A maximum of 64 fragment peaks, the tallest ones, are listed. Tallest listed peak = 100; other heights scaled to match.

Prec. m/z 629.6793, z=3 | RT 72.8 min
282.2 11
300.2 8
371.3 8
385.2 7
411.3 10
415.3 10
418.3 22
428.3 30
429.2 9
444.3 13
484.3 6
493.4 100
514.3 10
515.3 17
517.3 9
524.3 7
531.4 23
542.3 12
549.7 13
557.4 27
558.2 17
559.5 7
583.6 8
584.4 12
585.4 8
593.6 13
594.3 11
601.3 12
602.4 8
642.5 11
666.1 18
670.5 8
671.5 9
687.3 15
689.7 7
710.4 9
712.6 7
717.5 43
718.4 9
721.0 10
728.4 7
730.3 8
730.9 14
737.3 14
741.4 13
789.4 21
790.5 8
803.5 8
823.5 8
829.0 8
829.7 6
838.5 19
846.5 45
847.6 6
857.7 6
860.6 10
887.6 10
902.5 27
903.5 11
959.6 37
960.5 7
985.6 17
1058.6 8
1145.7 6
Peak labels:
371.3 → y3+ +PVR
428.3 → y4+ +G
557.4 → y5+ +E
741.4 → y7+ +AL
985.6 → y9+ +PM(+15.99)
493.4 → y9++
549.7 → y10++ +L
687.3 → y12++ +QF
829.0 → y15++ +AIV
415.3 → b4+
514.3 → b5+ +V
642.5 → b6+ +Q
789.4 → b7+ +F
902.5 → b8+ +L
666.1 → b12++
730.3 → b13++ +E
484.3 → y9-H2O++
429.2 → y4+ isotope
790.5 → b7+ isotope
903.5 → b8+ isotope
Matches:
1) VMAIVQFLPM(+15.99)ALEGPVR: almost certain, 99%
Chemical formula: C86H143N21O22S2; Calculated monoisotopic mass: 1886.0158 Da; Error: +0.1 ppm; Intensity explained: 40%; Bond coverage: 10 of 16; Protein's organism: Trypanosoma cruzi; Measured neutral mass: 1886.016 Da; Order not shown by the fragments: V1-M2, A3-I4, P9-M10, A11-L12, P15-R17

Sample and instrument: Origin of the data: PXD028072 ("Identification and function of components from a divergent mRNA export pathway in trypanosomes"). Taxonomy: Trypanosoma cruzi Dm28c. Sample conditions: strain: Dm28c; treatment: pull-down bait TcSub2. Peptides were produced with trypsin as the protease. Source instrument: LTQ Orbitrap XL ETD. MS2 resolution: low (0.5 m/z tolerance).